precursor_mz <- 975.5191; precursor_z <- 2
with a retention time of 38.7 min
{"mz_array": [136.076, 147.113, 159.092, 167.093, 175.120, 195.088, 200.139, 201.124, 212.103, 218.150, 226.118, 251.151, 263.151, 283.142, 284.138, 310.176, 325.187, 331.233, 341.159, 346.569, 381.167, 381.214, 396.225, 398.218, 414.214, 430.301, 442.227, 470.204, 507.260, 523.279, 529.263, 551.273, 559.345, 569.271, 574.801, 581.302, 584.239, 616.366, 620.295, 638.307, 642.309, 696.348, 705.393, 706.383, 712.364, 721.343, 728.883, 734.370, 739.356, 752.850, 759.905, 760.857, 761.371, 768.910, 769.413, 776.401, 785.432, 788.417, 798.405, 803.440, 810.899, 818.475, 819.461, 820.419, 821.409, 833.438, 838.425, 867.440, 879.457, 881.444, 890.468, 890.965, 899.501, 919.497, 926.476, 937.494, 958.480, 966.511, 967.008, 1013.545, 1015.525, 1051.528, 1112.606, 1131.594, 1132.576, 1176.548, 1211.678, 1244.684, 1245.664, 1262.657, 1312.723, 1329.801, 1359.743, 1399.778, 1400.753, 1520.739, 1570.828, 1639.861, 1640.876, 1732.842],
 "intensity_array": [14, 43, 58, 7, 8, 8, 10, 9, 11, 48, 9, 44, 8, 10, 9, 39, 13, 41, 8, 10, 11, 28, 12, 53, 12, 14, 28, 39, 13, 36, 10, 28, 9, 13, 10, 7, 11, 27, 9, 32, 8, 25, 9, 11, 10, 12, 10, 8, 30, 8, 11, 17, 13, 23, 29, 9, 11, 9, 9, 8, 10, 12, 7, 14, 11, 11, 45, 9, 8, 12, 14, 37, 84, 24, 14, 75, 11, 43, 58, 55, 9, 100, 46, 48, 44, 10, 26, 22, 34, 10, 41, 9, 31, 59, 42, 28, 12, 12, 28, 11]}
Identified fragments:
147.113: y1
159.092: Imm-W
167.093: internal GH-28
195.088: internal GH
200.139: y2-18
201.124: y2-17
212.103: internal NP
218.150: y2
284.138: internal PW
331.233: y3
341.159: internal PWG
381.167: internal WGH
414.214: b4
430.301: y4
470.204: internal PWGE
523.279: a5
551.273: b5
559.345: y5
569.271: internal PWGEV
574.801: b11(2+)
616.366: y6
620.295: b6-18
638.307: b6
696.348: b13(2+)
721.343: b7-18
739.356: b7
759.905: y14-18(2+)
760.857: b14(2+)
768.910: y14(2+)
769.413: y14(2+) iso1
785.432: y7-17
788.417: y15-18(2+)
820.419: b8-18
838.425: b8
881.444: y16-18(2+)
890.468: y16(2+)
899.501: y8
937.494: b9
966.511: prec-18(2+)
967.008: prec-17(2+)
1013.545: y9
1051.528: b10
1112.606: y10
1211.678: y11
1312.723: y12
1399.778: y13
1520.739: b14
Peptide call: VAWGHSTVVNPWGEVLAK [firm, 99%]
Molecular formula: C91H136N24O24
Share of listed intensity explained: 60%
From protein: Omega-amidase NIT2 (NIT2, Q9NQR4)
Location: 217-234
Organism: Homo sapiens
Further peaks fit a co-eluting peptide: TSLSFLNRPDLPNLAYK (2+, m/z 975.03): y2 310.176, y3 381.214, y6 705.393, y7 818.475, b8 919.497

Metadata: Source organism: Homo sapiens. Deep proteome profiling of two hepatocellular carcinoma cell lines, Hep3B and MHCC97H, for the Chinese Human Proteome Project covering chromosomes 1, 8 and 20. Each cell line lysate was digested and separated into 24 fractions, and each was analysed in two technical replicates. Fragment ions were generated by HCD.